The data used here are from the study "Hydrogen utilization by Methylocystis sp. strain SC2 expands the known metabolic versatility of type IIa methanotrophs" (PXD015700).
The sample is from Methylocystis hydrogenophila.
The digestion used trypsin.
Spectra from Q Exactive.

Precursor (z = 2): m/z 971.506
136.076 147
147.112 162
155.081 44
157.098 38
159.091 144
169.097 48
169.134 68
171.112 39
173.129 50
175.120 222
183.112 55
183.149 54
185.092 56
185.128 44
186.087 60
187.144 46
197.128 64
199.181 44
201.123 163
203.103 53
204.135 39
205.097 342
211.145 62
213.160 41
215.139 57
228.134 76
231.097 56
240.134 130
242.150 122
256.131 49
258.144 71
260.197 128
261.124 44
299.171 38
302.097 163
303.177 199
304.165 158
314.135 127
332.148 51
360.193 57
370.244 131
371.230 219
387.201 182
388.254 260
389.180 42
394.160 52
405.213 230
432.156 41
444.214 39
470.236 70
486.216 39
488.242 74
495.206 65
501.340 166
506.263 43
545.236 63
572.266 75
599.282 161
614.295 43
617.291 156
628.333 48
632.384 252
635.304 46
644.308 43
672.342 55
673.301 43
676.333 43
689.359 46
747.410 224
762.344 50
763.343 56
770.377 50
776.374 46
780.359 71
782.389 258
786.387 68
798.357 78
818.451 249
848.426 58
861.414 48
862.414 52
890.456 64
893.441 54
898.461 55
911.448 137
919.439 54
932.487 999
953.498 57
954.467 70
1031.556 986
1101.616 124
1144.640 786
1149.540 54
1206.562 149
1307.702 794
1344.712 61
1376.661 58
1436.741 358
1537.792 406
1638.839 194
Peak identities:
mz,ion
147.11,y1
260.20,y2
388.25,y3
501.34,y4
632.38,y5
747.41,y6
818.45,y7
932.49,y8
1031.56,y9
1144.64,y10
1307.70,y11
1436.74,y12
1537.79,y13
1638.84,y14
205.10,b2
304.17,b3
405.21,b4
506.26,b5
635.30,b6
911.45,b8
370.24,y3-H2O
371.23,y3-NH3
387.20,b4-H2O
617.29,b6-H2O
780.36,b7-H2O
893.44,b8-H2O
157.10,int GV
173.13,int VT-CO
183.11,int VT-H2O
185.09,int TT-H2O
186.09,int NA
201.12,int VT
203.10,int TT
213.16,int LV
231.10,int TE
240.13,int GVT-H2O
242.15,int IQ
258.14,int GVT
394.16,int TEY
432.16,int NADM
495.21,int TTEY
136.08,Y immonium
Best hit: FGVTTEYLVNADMIQIK
Est. probability: 99%
Also possible: -
Mods: none | Chemical formula: C88H140N20O27S | Residues whose order the peaks leave open: F1-G2